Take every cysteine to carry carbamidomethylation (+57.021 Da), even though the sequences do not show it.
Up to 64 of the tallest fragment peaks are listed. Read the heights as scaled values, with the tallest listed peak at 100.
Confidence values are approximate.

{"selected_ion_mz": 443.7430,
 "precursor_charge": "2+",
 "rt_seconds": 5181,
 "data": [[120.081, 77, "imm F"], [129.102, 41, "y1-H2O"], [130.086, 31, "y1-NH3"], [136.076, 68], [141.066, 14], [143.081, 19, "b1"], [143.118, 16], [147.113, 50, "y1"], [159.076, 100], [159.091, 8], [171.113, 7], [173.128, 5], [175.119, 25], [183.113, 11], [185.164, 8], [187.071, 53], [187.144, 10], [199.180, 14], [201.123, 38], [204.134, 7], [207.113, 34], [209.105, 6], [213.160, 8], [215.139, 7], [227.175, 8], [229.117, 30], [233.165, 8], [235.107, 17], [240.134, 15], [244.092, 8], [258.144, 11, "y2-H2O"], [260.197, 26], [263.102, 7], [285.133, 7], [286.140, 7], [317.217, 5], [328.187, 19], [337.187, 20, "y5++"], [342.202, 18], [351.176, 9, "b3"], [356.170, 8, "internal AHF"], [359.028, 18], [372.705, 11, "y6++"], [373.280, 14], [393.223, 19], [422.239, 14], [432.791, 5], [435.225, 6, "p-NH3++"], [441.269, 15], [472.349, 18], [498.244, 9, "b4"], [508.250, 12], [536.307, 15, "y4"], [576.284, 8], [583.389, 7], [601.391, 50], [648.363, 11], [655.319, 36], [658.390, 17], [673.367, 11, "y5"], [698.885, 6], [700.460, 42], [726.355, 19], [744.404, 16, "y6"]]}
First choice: [Carbamyl]-VAHFLEK, probability 0.75; or other, probability 0.25

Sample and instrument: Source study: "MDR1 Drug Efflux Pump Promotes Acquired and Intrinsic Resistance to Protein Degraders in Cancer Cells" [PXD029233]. Organism: Homo sapiens. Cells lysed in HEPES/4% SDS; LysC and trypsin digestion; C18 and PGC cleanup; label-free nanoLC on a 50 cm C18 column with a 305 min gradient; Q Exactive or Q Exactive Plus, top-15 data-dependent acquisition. The sample: strain: SUM159; material: cancer cells; resistance: MZ1-resistant; extract: total proteome. Proteins were digested with trypsin. MS/MS fragmentation: HCD.